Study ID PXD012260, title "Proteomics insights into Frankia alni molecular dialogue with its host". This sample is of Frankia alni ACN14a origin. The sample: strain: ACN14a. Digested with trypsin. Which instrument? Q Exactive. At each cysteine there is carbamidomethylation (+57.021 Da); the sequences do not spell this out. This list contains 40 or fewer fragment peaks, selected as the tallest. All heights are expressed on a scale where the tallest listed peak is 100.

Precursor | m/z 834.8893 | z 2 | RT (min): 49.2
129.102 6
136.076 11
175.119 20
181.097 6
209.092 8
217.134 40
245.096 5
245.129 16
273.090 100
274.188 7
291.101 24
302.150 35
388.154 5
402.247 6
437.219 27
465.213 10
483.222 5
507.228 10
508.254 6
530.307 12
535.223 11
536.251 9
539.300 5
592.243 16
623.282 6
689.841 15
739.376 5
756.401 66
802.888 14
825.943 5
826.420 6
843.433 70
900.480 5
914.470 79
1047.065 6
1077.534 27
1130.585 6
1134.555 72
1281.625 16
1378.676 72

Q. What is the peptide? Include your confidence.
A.
* (+42.01)-TM(+15.99)PFGYASPEQQVR [very strong, 99%]

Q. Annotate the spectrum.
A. 273.090 is b(2)-H2O | 914.470 is y(8) | 1134.555 is y(10) | 1378.676 is y(12) | 843.433 is y(7) | 756.401 is y(6) | 217.134 is PF-CO internal | 302.150 is PFG internal | 1077.534 is y(9) | 291.101 is b(2) | 175.119 is y(1) | 245.129 is PF internal | 1281.625 is y(11) | 592.243 is b(5) | 689.841 is y(12) 2+ | 802.888 is prec-CH4SO 2+ | 530.307 is y(4) | 136.076 is immonium Y | 535.223 is b(4) | 465.213 is PFGY internal | 507.228 is a(4) | 536.251 is PFGYA internal | 274.188 is y(2) | 402.247 is y(3) | 623.282 is PFGYAS internal | 388.154 is b(3) | 245.096 is M(+15.99)P internal | 739.376 is y(6)-NH3 | 483.222 is PEQQ internal

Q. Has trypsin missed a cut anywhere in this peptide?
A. It has none.

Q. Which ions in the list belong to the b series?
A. b2, b3, b4 and b5.

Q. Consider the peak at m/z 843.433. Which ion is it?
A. m/z 843.433 is due to y(7), that is, the last 7 residues (SPEQQVR), charge 1+.